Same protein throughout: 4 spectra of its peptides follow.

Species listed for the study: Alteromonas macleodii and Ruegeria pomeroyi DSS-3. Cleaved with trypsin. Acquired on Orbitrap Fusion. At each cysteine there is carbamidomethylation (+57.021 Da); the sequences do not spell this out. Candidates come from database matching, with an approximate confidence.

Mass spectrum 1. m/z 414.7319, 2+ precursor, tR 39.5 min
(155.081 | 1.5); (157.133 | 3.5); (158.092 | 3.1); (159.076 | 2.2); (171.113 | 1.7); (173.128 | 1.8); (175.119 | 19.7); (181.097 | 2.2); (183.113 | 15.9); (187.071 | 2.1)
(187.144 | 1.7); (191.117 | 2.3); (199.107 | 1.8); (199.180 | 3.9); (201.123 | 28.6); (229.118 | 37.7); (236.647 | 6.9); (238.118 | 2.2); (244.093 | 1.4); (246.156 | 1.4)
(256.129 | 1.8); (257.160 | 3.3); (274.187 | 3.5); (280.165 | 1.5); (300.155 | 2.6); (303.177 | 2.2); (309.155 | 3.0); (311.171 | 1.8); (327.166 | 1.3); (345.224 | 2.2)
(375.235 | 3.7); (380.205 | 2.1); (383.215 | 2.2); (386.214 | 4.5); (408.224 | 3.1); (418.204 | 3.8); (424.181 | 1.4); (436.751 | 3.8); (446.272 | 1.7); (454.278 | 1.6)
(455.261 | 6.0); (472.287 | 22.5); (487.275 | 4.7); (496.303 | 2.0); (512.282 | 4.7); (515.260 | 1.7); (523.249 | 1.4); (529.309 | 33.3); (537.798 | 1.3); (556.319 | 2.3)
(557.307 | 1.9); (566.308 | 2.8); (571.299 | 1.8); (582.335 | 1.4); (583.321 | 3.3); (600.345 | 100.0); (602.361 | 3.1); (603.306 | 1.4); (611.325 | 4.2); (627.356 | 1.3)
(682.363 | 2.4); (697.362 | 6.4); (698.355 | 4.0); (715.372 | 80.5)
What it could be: {"IDAGPTVR": "99%"}
Fragment ions:
175.119 y1
274.187 y2
375.235 y3
472.287 y4
236.647 y4 2+
529.309 y5
600.345 y6
715.372 y7
229.118 b2
300.155 b3
158.092 y1-NH3
257.160 y2-NH3
454.278 y4-H2O
455.261 y4-NH3
512.282 y5-NH3
582.335 y6-H2O
583.321 y6-NH3
697.362 y7-H2O
201.123 a2
155.081 internal GP
159.076 internal DA-CO
171.113 internal PT-CO
181.097 internal PT-H2O
187.071 internal DA
199.107 internal PT
238.118 internal GPT-H2O
244.093 internal DAG
256.129 internal GPT
327.166 internal AGPT

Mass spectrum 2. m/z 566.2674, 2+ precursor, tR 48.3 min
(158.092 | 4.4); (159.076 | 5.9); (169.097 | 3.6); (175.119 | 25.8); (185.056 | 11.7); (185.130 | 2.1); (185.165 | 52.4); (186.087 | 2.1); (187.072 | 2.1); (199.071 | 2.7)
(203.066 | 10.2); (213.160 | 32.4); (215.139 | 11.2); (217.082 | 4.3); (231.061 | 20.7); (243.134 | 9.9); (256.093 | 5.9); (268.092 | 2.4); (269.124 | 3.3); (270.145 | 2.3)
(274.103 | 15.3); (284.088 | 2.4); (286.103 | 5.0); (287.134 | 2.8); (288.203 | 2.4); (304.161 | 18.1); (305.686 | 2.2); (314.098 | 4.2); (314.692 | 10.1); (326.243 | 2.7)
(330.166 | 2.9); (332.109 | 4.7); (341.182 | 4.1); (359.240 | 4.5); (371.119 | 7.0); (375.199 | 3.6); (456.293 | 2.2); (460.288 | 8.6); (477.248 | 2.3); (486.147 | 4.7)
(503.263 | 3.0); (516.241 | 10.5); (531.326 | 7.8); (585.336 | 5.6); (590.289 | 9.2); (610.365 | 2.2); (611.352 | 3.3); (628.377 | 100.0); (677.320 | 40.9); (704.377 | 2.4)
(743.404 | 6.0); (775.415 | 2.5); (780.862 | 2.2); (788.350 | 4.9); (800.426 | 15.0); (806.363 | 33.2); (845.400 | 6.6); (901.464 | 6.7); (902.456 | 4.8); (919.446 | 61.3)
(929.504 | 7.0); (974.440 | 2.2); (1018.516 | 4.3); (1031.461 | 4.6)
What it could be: {"DDTGDPATAIR": "99%"}
Fragment ions:
175.119 y1
288.203 y2
359.240 y3
460.288 y4
531.326 y5
628.377 y6
314.692 y6 2+
743.404 y7
800.426 y8
231.061 b2
332.109 b3
158.092 y1-NH3
610.365 y6-H2O
611.352 y6-NH3
305.686 y6-H2O 2+
314.098 b3-H2O
371.119 b4-H2O
486.147 b5-H2O
203.066 a2
256.093 internal DTG-H2O
270.145 internal PAT
274.103 internal DTG
341.182 internal PATA
Likely co-fragmented peptide: VGESEIPDER/2 at m/z 565.77, with y2 304.161, y4 516.241, y7 845.400, y8 974.440, y9 1031.461

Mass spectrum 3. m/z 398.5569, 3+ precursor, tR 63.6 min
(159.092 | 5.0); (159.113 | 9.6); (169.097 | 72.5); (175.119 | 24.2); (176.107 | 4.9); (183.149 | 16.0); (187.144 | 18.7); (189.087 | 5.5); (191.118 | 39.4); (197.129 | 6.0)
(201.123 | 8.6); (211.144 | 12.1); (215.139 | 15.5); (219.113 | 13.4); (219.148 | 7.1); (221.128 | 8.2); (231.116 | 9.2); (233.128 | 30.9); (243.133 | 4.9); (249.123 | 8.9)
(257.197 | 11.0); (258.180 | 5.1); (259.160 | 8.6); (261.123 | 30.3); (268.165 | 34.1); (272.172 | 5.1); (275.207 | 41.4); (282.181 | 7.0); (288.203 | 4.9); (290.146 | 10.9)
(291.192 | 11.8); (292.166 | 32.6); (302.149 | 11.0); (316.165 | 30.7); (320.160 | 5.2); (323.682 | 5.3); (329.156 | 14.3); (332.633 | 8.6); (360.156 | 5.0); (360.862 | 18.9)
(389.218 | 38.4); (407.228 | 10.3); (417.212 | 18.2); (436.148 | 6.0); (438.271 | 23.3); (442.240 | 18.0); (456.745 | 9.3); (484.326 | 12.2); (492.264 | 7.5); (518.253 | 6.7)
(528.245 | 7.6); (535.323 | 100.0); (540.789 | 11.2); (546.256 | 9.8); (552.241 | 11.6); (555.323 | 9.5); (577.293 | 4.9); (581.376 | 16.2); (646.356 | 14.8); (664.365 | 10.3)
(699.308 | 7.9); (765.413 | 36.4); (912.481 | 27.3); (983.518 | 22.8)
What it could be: {"LPAFTEPYKK": "99%"}
Fragment ions:
275.207 y2
438.271 y3
535.323 y4
268.165 y4 2+
664.365 y5
765.413 y6
912.481 y7
456.745 y7 2+
983.518 y8
492.264 y8 2+
540.789 y9 2+
360.862 y9 3+
211.144 b2
282.181 b3
257.197 y2-H2O
258.180 y2-NH3
646.356 y5-H2O
323.682 y5-H2O 2+
183.149 a2
302.149 internal AFT-H2O
316.165 internal PAF
320.160 internal AFT
389.218 internal PYK
417.212 internal PAFT
546.256 internal PAFTE

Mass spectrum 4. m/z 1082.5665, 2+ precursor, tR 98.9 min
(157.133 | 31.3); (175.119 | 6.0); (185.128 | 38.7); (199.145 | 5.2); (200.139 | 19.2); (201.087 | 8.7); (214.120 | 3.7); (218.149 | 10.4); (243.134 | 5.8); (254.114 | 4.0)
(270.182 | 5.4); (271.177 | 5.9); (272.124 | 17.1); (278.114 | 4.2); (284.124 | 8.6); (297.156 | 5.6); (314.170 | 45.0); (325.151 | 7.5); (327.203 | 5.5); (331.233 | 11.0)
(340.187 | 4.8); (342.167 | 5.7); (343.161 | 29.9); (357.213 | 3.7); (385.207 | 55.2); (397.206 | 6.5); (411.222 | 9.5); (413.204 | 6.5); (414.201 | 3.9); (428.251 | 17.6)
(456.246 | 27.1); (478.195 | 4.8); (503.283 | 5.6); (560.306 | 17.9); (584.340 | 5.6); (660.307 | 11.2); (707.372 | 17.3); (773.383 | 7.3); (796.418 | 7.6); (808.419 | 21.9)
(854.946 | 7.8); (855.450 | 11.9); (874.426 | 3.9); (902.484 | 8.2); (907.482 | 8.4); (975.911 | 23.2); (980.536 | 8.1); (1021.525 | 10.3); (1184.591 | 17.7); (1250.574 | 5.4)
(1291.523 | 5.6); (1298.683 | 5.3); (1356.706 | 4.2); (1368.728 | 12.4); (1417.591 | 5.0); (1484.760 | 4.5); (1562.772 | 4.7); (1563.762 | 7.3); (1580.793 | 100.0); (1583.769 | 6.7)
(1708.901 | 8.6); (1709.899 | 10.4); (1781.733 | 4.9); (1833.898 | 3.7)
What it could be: {"AIEAAKPDAIYNVTFGGDLAK": "99%"}
Fragment ions:
218.149 y2
331.233 y3
503.283 y5
560.306 y6
707.372 y7
808.419 y8
907.482 y9
1021.525 y10
1184.591 y11
1368.728 y13
1580.793 y15
1708.901 y16
854.946 y16 2+
185.128 b2
314.170 b3
385.207 b4
456.246 b5
584.340 b6
796.418 b8
980.536 b10
1356.706 b13
1833.898 b18
200.139 y2-H2O
428.251 y4-H2O
1562.772 y15-H2O
1563.762 y15-NH3
157.133 a2
357.213 a4
201.087 internal EA
214.120 internal NV
243.134 internal IE
254.114 internal EAA-H2O
271.177 internal AAK
272.124 internal EAA
278.114 internal YN
284.124 internal PDA
343.161 internal GGDL
397.206 internal PDAI
855.450 y16 2+ M+1
1709.899 y16 M+1

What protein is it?
Branched-chain amino acid ABC transporter, periplasmic substrate-binding protein (SPO0825, Q5LV77, Ruegeria pomeroyi).

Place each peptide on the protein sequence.
LPAFTEPYKK (74-83), DDTGDPATAIR (109-119), IDAGPTVR (242-249), AIEAAKPDAIYNVTFGGDLAK (250-270).

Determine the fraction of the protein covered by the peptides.
11%, that is 50 of 436 residues.